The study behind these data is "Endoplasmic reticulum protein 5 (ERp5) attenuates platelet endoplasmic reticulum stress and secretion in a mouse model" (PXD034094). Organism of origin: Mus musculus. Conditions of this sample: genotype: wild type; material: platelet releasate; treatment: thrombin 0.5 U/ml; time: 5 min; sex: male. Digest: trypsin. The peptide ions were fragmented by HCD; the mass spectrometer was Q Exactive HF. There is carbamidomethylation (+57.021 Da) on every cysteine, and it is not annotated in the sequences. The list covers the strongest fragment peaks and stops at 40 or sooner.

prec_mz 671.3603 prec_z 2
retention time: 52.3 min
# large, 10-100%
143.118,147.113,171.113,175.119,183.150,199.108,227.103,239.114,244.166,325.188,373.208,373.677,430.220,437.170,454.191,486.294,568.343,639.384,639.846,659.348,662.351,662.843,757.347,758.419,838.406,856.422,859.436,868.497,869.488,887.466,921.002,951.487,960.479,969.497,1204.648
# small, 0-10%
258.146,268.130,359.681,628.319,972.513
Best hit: HTT(+27.99)IFEVLPEK, very likely
Modified residues: formylation on T3; Molecular formula: C62H96N14O19; Error: +6.3 ppm; Share of listed intensity explained: 49%; Precursor neutral mass: 1340.706 Da; Order not fixed by the main ion series: T3-F5, P9-E10
Identified fragments: 373.208 y3, 147.113 y1, 856.422 b7, 662.351 precursor-H2O 2+, 757.347 b6, 227.103 int. PE, 239.114 b2, 951.487 b8-H2O, 838.406 b7-H2O, 568.343 y5-NH3, 969.497 b8, 662.843 precursor-NH3 2+, 1204.648 y10, 199.108 int. PE-CO, 486.294 y4, 628.319 b5, 258.146 y2-H2O